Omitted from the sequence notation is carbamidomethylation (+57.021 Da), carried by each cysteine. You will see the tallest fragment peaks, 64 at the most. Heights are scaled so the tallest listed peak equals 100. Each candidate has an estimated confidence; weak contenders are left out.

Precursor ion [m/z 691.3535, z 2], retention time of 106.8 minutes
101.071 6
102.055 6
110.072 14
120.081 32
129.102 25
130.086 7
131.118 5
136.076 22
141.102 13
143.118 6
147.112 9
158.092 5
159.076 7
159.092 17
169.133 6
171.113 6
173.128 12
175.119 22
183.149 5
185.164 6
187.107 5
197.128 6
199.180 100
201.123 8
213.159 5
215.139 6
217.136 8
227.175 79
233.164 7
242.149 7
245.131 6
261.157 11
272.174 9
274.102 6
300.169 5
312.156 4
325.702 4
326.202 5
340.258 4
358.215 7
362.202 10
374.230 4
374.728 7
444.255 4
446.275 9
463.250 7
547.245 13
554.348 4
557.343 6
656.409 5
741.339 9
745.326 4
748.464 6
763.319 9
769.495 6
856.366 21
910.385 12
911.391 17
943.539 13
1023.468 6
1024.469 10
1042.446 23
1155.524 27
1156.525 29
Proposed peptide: LIIWDS(fo)YTTNK
How sure: highly likely
Matched intensity: 53%
Bonds covered: 8 of 10
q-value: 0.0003
Precursor neutral mass: 1380.692 Da
Peak identities: y1 = 147.112, y2 = 261.157, y3 = 362.202, y4 = 463.250, y6 = 741.339, y7 = 856.366, y8 = 1042.446, y9 = 1155.524, b2 = 227.175, b3 = 340.258, y1-H2O = 129.102, y1-NH3 = 130.086, a2 = 199.180, internal IW-CO = 272.174, internal IW = 300.169, immonium Y = 136.076, immonium W = 159.092, y9 iso1 = 1156.525

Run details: The sample was prepared from Mus musculus. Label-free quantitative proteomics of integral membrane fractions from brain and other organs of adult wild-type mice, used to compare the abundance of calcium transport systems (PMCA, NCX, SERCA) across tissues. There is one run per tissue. The sample: genotype: wild type; material: spleen; extract: integral membrane fraction (carbonate-extracted); time: adult. The peptides result from digestion with trypsin.